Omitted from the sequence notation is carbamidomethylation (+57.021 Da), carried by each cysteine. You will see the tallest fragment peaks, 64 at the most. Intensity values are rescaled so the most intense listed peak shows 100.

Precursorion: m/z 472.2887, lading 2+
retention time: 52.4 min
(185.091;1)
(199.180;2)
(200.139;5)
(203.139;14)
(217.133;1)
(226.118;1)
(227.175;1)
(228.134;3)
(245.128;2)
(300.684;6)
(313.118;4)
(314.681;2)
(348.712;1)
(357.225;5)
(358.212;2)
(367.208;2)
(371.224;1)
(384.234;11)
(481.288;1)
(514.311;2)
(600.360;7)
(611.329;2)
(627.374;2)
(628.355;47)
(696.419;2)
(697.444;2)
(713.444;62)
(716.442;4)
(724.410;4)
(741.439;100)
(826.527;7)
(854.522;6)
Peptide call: NLRPFLLA (prob. 50%); or NLRPFLIA (prob. 50%)
Observed mass: 942.563 Da
Assigned peaks (top candidate):
m/z 741.44: b_6
m/z 713.44: a_6
m/z 628.36: b_5
m/z 203.14: y_2
m/z 384.23: b_3
m/z 600.36: a_5
m/z 826.53: a_7
m/z 854.52: b_7
m/z 200.14: a_2
m/z 724.41: b_6-NH3
m/z 716.44: y_6
m/z 228.13: b_2
m/z 611.33: b_5-NH3
m/z 245.13: int. PF
m/z 367.21: b_3-NH3
m/z 358.21: int. PFL
m/z 314.68: b_5(2+)
m/z 199.18: int. LL-CO
m/z 514.31: int. LRPF
m/z 217.13: int. PF-CO
m/z 371.22: b_6(2+)
m/z 227.18: int. LL
m/z 481.29: b_4

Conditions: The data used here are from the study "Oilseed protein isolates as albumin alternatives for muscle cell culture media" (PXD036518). Experimental condition: organism: Brassica napus; material: rapeseed protein isolate; extract: alkaline extraction, acid precipitation, soluble at pH 7.2, ultrafiltration 3 kDa. Digestion protease: trypsin. The fragmentation method was HCD, and the measurements were made on Orbitrap Exploris 480.